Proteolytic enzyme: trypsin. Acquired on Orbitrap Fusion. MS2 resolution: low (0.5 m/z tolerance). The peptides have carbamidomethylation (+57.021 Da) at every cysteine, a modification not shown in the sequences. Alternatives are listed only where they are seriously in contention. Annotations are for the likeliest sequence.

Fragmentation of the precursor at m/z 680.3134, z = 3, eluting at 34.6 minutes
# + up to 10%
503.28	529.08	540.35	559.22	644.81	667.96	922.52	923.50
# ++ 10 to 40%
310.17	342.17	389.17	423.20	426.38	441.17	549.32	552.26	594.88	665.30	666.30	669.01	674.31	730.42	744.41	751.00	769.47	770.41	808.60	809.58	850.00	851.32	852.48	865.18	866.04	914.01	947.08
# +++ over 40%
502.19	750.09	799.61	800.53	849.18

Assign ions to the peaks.
502.19 -> b4, 769.47 -> y12²⁺, 851.32 -> y6, 665.30 -> y5, 744.41 -> b12²⁺, 552.26 -> y4, 674.31 -> prec-H2O³⁺, 426.38 -> y6²⁺, 947.08 -> b15²⁺, 310.17 -> y2, 423.20 -> y3, 852.48 -> y6+i, 594.88 -> b10²⁺, 389.17 -> b3, 666.30 -> y5+i, 503.28 -> b4+i, 559.22 -> b9²⁺, 922.52 -> y7

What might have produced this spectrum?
{"CEVIPENDCAWIEIYK": "high, 99%"}

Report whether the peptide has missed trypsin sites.
There are none.

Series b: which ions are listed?
b3, b4, b9, b10, b12 and b15.